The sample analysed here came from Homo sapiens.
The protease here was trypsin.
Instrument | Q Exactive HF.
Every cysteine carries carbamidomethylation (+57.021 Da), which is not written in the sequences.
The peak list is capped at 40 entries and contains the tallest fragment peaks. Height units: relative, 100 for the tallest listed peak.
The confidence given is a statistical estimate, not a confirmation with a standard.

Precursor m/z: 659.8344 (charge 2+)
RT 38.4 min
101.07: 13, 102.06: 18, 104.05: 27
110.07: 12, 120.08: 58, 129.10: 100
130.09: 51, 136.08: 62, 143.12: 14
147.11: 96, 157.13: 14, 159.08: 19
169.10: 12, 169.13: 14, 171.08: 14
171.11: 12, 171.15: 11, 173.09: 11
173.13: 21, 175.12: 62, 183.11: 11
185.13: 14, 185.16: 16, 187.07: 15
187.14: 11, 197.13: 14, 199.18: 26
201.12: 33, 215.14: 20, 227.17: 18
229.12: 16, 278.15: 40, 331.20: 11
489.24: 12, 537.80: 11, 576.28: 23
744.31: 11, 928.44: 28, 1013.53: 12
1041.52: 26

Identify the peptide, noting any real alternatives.
EN(deam)LDRDIALMK
Chance of being right: 0.95

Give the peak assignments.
[(129.10, "y1-18"), (147.11, "y1"), (130.09, "y1-17"), (278.15, "y2"), (928.44, "b8"), (104.05, "imm M"), (1041.52, "b9"), (102.06, "a1"), (1013.53, "a9"), (744.31, "b6"), (537.80, "y9^2+")]

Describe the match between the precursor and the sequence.
Calculated m/z 659.8372 implies an error of -4.2 ppm.

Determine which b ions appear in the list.
b6, b8 and b9.